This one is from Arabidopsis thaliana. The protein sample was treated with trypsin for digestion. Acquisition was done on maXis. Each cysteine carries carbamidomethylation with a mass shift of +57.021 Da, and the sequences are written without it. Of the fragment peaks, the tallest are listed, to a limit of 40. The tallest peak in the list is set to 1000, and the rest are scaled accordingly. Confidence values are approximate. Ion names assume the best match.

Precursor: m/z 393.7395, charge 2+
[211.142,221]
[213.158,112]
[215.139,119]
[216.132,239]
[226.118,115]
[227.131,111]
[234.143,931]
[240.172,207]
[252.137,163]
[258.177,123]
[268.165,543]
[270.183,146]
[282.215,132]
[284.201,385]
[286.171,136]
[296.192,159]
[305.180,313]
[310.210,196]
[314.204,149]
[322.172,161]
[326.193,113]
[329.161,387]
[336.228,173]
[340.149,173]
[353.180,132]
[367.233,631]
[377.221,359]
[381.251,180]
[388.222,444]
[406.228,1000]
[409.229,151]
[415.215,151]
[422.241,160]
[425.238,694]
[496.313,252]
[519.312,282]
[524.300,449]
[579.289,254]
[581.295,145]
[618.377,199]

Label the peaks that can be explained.
y2-H2O at 216.132; y2 at 234.143; a3 at 240.172; b3 at 268.165; y3 at 305.180; int(VIT) at 314.204; b4 at 381.251; y4-H2O at 388.222; y4 at 406.228; y5 at 519.312; y6 at 618.377

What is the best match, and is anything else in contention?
{"PAVITASK": "98%"}

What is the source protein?
Serine/threonine-protein phosphatase 2A 65 kDa regulatory subunit A gamma isoform (PP2AA3, Q38951), residues 517 to 524; it is shared, with other genes numbering 3.